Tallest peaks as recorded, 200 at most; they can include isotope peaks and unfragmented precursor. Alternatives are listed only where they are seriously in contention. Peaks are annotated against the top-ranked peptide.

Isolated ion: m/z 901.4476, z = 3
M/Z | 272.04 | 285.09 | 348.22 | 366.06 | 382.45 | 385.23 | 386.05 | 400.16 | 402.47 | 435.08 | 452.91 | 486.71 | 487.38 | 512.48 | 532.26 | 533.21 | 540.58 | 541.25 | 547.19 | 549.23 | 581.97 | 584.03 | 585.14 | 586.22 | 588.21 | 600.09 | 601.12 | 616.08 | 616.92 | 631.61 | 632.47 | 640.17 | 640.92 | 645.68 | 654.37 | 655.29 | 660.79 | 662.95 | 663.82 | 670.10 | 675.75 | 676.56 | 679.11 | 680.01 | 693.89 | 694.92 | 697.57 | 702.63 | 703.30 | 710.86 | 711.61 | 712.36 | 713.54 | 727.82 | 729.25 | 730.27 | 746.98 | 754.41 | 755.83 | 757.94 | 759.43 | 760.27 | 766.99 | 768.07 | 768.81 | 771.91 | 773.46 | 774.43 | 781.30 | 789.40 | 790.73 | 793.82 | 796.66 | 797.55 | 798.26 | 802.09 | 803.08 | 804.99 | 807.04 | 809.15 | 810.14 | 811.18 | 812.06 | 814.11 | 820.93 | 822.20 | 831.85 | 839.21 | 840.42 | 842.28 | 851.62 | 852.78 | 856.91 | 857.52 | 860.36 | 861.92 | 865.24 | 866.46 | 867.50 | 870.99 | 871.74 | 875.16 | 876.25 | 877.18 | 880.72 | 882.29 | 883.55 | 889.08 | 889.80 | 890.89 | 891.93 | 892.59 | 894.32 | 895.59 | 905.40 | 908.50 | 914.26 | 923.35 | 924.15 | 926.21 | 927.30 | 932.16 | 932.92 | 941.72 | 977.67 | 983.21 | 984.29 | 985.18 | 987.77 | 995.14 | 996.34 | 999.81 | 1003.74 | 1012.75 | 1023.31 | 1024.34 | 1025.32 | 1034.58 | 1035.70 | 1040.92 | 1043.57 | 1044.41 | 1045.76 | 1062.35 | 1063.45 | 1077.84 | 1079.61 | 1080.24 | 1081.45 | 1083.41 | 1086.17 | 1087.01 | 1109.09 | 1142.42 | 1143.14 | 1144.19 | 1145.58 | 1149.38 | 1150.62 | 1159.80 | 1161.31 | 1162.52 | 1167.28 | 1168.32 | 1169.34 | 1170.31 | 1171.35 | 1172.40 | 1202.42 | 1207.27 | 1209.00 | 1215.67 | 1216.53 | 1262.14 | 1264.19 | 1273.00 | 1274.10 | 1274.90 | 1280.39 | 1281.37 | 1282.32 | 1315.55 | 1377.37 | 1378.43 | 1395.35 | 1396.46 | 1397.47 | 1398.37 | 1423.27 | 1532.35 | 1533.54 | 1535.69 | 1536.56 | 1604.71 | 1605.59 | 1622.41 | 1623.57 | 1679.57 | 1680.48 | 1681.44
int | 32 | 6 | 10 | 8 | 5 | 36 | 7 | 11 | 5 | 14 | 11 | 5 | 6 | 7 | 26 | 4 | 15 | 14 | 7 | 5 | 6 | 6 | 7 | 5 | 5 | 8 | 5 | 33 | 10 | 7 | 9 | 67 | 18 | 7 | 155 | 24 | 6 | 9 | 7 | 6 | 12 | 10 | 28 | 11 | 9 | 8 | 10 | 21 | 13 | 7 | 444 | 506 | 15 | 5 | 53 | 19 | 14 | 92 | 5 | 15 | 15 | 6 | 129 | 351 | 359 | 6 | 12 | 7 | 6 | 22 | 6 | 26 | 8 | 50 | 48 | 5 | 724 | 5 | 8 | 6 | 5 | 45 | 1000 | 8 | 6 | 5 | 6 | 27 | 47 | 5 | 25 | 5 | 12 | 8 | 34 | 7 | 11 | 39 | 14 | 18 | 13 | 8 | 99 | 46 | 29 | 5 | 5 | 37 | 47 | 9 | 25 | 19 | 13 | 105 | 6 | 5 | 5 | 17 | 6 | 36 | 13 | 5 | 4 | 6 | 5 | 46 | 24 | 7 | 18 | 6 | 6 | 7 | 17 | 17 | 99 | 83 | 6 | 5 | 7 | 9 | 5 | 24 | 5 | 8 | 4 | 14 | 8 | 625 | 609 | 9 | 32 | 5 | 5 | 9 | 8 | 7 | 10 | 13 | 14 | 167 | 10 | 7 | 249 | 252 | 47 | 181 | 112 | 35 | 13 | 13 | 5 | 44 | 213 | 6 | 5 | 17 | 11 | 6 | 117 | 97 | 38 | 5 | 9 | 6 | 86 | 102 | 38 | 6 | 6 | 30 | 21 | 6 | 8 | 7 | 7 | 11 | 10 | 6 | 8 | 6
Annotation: 272.04: y2, 679.11: y5, 839.21: y6, 926.21: y7, 983.21: y8, 1080.24: y9, 1167.28: y10, 1280.39: y11, 1395.35: y12, 1532.35: y13, 766.99: y13(2+), 840.42: y14(2+), 616.08: b3, 729.25: b4, 876.25: b5, 1023.31: b6, 1170.31: b7, 654.37: b8(2+), 711.61: b9(2+), 768.81: b10(2+), 812.06: b11(2+), 860.36: b12(2+), 1159.80: b17(2+), 1216.53: b18(2+), 803.08: b11-H2O(2+) or b11-NH3(2+), 895.59: precursor-H2O(3+), 616.92: b3+i, 680.01: y5+i, 730.27: b4+i, 877.18: b5+i, 927.30: y7+i, 984.29: y8+i, 1171.35: b7+i, 1281.37: y11+i, 1533.54: y13+i
Ranking:
- [TMT6plex]-EQELFFFHDLSPGSC[Carbamidomethyl]FFLPR (0.99)
PTMs: a TMT 6/10/11-plex tag on the N-terminus and carbamidomethylation on C15; Elemental formula: C125[13C]4H181N28[15N]O33S; Calculated monoisotopic mass: 2701.3202 Da; Share of listed intensity explained: 58%

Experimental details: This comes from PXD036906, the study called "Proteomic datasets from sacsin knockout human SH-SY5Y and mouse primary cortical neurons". Taxonomy: Mus musculus. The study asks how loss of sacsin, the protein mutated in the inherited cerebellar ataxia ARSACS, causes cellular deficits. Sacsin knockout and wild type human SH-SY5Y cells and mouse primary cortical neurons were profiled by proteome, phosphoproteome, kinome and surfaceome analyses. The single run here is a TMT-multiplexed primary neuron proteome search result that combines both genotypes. The digest was prepared with trypsin. Note that fragmentation was by CID. Fragments were measured at unit resolution, so match them within 0.5 m/z.